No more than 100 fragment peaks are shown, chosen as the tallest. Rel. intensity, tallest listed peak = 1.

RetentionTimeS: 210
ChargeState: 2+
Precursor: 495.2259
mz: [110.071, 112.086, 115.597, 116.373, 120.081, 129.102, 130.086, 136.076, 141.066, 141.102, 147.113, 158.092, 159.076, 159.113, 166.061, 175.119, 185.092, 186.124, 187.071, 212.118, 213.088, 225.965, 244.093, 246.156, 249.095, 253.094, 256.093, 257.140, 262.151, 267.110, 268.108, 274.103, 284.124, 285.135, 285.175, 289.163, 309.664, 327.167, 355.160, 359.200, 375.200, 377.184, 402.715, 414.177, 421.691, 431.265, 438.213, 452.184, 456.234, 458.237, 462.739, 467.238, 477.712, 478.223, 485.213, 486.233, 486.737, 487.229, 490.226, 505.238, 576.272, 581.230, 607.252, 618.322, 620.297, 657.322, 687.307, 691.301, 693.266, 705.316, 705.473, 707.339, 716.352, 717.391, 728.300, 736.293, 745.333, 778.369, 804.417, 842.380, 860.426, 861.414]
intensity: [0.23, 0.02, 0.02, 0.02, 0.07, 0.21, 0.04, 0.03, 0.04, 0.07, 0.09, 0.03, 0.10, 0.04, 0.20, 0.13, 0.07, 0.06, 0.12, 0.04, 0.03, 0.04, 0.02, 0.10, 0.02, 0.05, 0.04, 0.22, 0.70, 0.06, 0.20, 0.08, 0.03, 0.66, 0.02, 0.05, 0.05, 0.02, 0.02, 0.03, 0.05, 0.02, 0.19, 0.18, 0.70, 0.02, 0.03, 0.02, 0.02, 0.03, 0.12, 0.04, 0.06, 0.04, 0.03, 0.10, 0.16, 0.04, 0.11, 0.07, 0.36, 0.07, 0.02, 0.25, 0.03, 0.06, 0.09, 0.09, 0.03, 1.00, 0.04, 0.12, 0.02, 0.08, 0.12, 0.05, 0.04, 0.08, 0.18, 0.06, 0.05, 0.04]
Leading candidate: FHEAQDSR (confidence 99%)
Molecular formula: C41H60N14O15
Calculated mass: 988.4363 Da
Matched intensity: 53%
Backbone bonds with an ion: 6 of 7
Organism: Scophthalmus maximus
Observed mass: 988.437 Da
Order not shown by the fragments: Q5-D6
Interpreted peaks: Imm-H 110.07 | Imm-R-17 112.09 | Imm-F 120.08 | y1-17 158.09 | y1 175.12 | QD internal 244.09 | a2 257.14 | y2 262.15 | HE internal 267.11 | b2 285.14 | b3 414.18 | y7^2 421.69 | b4 485.21 | y4-18 487.23 | y4 505.24 | y5 576.27 | y6-18 687.31 | y6 705.32 | b6 728.30 | y7 842.38
Probable co-eluting peptide: GESVKDEAR (2+), giving b2 187.07 | y2 246.16 | b3 274.10 | y3 375.20 | y4 490.23 | y5 618.32 | y6 717.39 | b7 745.33 | y7 804.42

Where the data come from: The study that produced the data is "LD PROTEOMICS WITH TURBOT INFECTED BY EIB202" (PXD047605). Species sampled: Scophthalmus maximus. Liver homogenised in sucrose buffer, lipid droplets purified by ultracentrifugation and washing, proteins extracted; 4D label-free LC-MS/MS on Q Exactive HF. Conditions of this sample: material: liver lipid droplets; time: 48 hours post-injection; treatment: PBS injection (control). Digestion was done with trypsin. Acquisition: HCD on Q Exactive HF.